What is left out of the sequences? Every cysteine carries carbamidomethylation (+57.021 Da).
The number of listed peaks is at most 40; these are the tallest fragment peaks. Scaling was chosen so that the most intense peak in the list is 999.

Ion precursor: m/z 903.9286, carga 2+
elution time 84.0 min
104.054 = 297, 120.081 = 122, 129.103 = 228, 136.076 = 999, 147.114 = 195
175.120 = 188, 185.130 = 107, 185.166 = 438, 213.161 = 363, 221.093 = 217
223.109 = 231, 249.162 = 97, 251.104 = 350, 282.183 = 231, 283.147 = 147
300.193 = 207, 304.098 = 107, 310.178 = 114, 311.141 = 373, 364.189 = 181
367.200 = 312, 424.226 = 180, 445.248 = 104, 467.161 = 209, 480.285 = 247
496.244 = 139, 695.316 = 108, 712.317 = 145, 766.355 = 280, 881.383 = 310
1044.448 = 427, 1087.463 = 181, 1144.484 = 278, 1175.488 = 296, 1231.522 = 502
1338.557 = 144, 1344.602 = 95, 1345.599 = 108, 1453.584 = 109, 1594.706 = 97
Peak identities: y1 at 147.114; y2 at 310.178; y3 at 367.200; y4 at 496.244; y6 at 712.317; y9 at 1087.463; y10 at 1144.484; y11 at 1231.522; y12 at 1344.602; y14 at 1594.706; b2 at 213.161; b3 at 300.193; y1-H2O at 129.103; b3-H2O at 282.183; b4-H2O at 445.248; a2 at 185.166; int. GY at 221.093; int. SY-CO at 223.109; int. SY at 251.104; int. SYI at 364.189; imm. Y at 136.076; y12 isotope at 1345.599
Sequence: LVSYISGPYDTDEGYK (secure)
Modified residues: none
Monoisotopic mass: 1805.8360 Da
Explained intensity: 60%
Bond coverage: 11 of 15
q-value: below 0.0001
Organism: Candida albicans
Stretches of unproven order: L1-V2, P8-D10, T11-D12

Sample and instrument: The sample analysed here came from Candida albicans. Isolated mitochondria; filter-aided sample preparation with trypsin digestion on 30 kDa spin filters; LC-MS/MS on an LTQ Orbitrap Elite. Sample conditions: material: isolated mitochondria; extract: FASP trypsin digest. Enzymatic digestion was performed using trypsin. The measurements used LTQ Orbitrap Elite as the mass spectrometer and HCD for fragmentation.